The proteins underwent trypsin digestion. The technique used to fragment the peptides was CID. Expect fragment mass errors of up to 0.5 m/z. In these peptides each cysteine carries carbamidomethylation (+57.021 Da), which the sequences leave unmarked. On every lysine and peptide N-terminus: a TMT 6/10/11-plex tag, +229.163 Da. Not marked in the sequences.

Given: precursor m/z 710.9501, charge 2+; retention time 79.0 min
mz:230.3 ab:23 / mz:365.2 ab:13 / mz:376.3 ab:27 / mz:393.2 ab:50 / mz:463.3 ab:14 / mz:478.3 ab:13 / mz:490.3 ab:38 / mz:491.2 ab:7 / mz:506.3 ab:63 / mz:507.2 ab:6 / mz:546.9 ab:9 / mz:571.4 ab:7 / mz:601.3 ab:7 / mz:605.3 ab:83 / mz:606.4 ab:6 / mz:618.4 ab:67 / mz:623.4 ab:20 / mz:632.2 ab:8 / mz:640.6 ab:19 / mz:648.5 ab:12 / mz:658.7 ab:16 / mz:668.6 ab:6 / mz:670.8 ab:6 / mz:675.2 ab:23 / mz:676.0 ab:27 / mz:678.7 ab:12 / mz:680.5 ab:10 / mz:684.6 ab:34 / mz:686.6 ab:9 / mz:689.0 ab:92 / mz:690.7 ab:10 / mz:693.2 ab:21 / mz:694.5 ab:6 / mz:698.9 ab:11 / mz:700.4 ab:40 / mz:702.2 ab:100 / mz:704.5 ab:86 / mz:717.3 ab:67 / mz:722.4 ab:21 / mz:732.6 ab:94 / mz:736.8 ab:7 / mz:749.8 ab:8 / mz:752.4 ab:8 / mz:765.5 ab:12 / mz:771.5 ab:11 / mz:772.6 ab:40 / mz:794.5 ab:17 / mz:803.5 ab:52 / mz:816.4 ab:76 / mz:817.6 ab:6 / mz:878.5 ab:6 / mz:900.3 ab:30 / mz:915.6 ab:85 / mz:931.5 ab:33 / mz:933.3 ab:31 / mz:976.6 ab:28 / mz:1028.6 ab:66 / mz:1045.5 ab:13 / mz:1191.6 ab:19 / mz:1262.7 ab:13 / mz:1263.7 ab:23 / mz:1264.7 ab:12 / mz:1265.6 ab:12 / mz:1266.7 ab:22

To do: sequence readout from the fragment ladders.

Precursor m/z = 710.9501, charge = 2+, neutral mass = 1419.886 Da.

y ions, from the C-terminus, starting at water plus a proton (19.018):
y1 376.3: +357.3 = K(+229.16)
y2 490.3: +114.0 = N
y3 618.4: +128.1 = Q
y4 717.3: +98.9 = V
y5 816.4: +99.1 = V
y6 915.6: +99.2 = V
y7 1028.6: +113.0 = L/I
Interval from the last y ion to the full peptide (MH+): 392.3 = Y with the terminal +229.16

b series from the N-terminal end, starting value H+ (1.007):
b1 393.2: +392.2 = Y with the terminal +229.16
b2 506.3: +113.1 = L/I
b3 605.3: +99.0 = V
b4 704.5: +99.2 = V
b5 803.5: +99.0 = V
b6 931.5: +128.0 = Q
b7 1045.5: +114.0 = N
From the last b ion up to MH+ less water: 357.4 = K(+229.16)

The sequence assigned to this spectrum is YIVVVQNK, and its computed mass is 1419.886 Da. Note that the steps do not separate L from I.

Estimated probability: 99%
Marked peaks: 365.2 a1, 376.3 y1, 393.2 b1, 478.3 a2, 490.3 y2, 491.2 y2+i, 506.3 b2, 507.2 b2+i, 601.3 y3-17, 605.3 b3, 606.4 b3+i, 618.4 y3, 702.2 prec-18^2, 704.5 b4, 717.3 y4, 803.5 b5, 816.4 y5, 915.6 y6, 931.5 b6, 1028.6 y7, 1045.5 b7